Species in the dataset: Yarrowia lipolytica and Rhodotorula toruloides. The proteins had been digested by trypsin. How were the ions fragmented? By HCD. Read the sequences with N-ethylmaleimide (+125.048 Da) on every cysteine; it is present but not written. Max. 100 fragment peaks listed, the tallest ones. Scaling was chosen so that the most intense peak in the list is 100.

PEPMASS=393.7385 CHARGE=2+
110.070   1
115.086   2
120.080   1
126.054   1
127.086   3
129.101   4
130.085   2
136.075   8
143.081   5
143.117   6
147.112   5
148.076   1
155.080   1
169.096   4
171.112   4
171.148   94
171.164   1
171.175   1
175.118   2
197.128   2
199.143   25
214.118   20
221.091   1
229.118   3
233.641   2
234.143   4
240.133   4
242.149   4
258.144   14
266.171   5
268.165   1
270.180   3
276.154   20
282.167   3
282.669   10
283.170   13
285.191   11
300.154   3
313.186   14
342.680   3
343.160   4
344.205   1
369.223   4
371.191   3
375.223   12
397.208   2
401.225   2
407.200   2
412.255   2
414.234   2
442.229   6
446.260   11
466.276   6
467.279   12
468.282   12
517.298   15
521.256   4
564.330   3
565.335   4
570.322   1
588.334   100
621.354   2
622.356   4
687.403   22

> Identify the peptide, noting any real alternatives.
VVAAAVEK (0.99)

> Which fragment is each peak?
int. AA-28 115.086
y1-18 129.101
y1-17 130.085
int. AA 143.081
int. VA-28 143.117
y1 147.112
int. VA 171.112
a2 171.148
b2 199.143
int. AAA 214.118
int. VE 229.118
int. VAA 242.149
y2-18 258.144
b3 270.180
y2 276.154
int. AVE 300.154
int. VAAA 313.186
y7^2 344.205
int. AAVE 371.191
y3 375.223
b5 412.255
y4 446.260
y5 517.298
y6-18 570.322
y6 588.334
b7-18 622.356
y7 687.403

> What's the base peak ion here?
m/z: 588.334 | Ion: y6 | Description: the last 6 residues (AAAVEK), charge 1+